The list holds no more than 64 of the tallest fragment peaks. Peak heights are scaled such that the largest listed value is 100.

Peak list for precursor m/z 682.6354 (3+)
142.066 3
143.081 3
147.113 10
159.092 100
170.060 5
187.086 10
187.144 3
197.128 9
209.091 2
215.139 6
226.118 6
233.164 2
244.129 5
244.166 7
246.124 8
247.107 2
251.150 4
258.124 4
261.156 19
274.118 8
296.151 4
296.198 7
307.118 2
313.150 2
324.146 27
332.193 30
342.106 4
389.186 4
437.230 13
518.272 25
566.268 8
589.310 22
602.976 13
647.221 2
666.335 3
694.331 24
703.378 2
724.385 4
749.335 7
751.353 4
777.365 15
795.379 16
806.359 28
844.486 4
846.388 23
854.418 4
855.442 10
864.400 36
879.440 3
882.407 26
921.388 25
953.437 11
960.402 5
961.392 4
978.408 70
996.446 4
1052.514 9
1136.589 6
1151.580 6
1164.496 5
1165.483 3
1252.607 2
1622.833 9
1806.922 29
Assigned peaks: 147.113 = y(1)+ +K | 261.156 = y(2)+ +N | 332.193 = y(3)+ +A | 518.272 = y(4)+ +W | 589.310 = y(5)+ +A | 749.335 = y(6)+ +C[Carbamidomethyl] | 806.359 = y(7)+ +G | 921.388 = y(8)+ +D | 978.408 = y(9)+ +G | 1164.496 = y(10)+ +W | 324.146 = b(2)+ +WH | 437.230 = b(3)+ +L | 566.268 = b(4)+ +E | 694.331 = b(6)+ +GA | 795.379 = b(7)+ +T | 882.407 = b(8)+ +S | 244.129 = y(2)-NH3+ | 960.402 = y(9)-H2O+ | 961.392 = y(9)-NH3+ | 777.365 = b(7)-H2O+ | 389.186 = b(7)-H2O++ | 864.400 = b(8)-H2O+ | 296.151 = a(2)+ | 666.335 = a(6)+ | 854.418 = a(8)+ | 246.124 = int SW-CO | 251.150 = int HL | 258.124 = int AW | 274.118 = int SW | 159.092 = immonium W
Assignment: WHLEGATSWGDGC[Carbamidomethyl]AWANK (99%)
PTMs: carbamidomethylation on C13; Theoretical neutral mass: 2044.8850 Da; Intensity explained: 72%; Bonds covered: 15 of 17; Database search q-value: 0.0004; Measured neutral mass: 2044.884 Da; Residues whose order the peaks leave open: W1-H2, G5-A6

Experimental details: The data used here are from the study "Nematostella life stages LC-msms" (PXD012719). The specimen is from Nematostella vectensis. The protein sample was treated with trypsin for digestion. Spectrometer: Q Exactive. Fragments with a clear isotope pattern were recalculated as singly charged ions.